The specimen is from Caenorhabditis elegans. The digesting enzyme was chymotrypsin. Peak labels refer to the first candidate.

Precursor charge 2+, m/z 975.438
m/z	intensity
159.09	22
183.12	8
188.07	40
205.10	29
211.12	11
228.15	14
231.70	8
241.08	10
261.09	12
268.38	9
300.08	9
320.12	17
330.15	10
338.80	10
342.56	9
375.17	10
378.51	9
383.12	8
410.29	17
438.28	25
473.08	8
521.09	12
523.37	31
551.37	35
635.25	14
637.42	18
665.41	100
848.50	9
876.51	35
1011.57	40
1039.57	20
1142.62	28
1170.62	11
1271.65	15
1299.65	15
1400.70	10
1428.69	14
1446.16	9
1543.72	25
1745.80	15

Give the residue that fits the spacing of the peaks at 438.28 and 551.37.
The residue matching the gap of 113.09 is leucine or isoleucine (L/I), residue mass 113.08.

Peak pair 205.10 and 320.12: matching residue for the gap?
With a residue mass of 115.03, aspartate (D) matches the gap of 115.02.

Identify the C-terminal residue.
Tryptophan (W)

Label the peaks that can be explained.
y1 (205.10); y2 (320.12); b2 (228.15); b4 (438.28); b5 (551.37); b6 (665.41); b8 (876.51); b9 (1039.57); b10 (1170.62); b11 (1299.65); b12 (1428.69); b13 (1543.72); b15 (1745.80); b2-17 (211.12); a4 (410.29); a5 (523.37); a6 (637.42); a9 (1011.57); a10 (1142.62); a11 (1271.65); a12 (1400.70); int(ME) (261.09); int(PNY) (375.17); int(PNYME) (635.25); imm W (159.09)

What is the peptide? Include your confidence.
RAPIINPNYMEEDSDW
Estimated confidence: firm
Next best: none